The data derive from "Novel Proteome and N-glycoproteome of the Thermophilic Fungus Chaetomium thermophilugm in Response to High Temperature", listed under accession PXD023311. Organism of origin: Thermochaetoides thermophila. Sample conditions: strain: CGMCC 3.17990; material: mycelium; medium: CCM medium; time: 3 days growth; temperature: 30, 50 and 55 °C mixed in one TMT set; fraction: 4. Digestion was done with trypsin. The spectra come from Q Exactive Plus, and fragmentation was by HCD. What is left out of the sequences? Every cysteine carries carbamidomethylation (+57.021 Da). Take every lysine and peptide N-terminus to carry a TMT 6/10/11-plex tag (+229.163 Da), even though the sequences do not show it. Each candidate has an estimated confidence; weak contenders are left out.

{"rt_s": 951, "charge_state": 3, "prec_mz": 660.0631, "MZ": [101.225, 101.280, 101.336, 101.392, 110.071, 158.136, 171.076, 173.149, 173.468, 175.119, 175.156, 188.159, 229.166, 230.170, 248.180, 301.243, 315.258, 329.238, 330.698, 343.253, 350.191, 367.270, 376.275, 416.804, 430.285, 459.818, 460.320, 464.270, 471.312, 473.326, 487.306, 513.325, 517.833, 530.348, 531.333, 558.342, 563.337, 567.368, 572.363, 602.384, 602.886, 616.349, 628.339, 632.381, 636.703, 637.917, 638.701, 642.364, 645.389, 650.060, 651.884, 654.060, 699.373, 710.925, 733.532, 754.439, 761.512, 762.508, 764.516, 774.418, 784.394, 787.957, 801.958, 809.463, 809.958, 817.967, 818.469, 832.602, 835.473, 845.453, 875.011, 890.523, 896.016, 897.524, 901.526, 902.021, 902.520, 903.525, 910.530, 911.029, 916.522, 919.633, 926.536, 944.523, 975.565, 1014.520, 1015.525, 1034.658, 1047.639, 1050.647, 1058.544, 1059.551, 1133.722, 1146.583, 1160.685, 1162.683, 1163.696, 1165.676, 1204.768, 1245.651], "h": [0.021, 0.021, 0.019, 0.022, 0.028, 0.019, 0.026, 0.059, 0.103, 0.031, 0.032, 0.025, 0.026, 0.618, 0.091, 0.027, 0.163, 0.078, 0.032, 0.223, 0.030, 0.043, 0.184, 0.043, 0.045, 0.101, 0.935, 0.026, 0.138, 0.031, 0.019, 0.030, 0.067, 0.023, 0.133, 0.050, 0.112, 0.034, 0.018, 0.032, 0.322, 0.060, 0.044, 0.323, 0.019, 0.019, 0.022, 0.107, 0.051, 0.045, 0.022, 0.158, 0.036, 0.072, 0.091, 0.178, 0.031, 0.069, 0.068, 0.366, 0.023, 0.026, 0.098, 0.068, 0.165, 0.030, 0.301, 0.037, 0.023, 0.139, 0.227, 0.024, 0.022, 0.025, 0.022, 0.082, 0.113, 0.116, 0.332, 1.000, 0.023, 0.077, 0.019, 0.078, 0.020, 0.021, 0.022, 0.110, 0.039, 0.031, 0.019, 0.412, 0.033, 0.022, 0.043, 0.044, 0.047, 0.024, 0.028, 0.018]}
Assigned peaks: 376.275 (y1 +K), 733.532 (y2 +K), 367.270 (y2^2+), 832.602 (y3 +V), 416.804 (y3^2+), 919.633 (y4 +S), 460.320 (y4^2+), 1034.658 (y5 +D), 517.833 (y5^2+), 1133.722 (y6 +V), 567.368 (y6^2+), 1204.768 (y7 +A), 602.886 (y7^2+), 710.925 (y9^2+ +TD), 754.439 (y10^2+ +S), 818.469 (y11^2+ +Q), 343.253 (b1 +I), 471.312 (b2 +Q), 558.342 (b3 +S), 774.418 (b5 +TD), 845.453 (b6 +A), 944.523 (b7 +V), 1059.551 (b8 +D), 1146.583 (b9 +S), 1245.651 (b10 +V), 801.958 (b11^2+ +K), 651.884 (y8-NH3^2+), 809.463 (y11-H2O^2+), 809.958 (y11-NH3^2+), 642.364 (b4-NH3), 315.258 (a1), 530.348 (a3), 916.522 (a7), 654.060 (prec-H2O^3+), 230.170 (whole tag)
Best hit: IQSTDAVDSVKK [99%]
Mods: only the fixed ones
Chemical formula: C78[13C]12H155N18[15N]3O27
Calculated mass: 1977.1715 Da
Share of listed intensity explained: 55%
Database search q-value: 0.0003
Source protein: Phosphopantothenate-cysteine ligase-like protein (CTHT_0012610, G0S176)
Protein positions: 211-222
Order taken from the database: T4-D5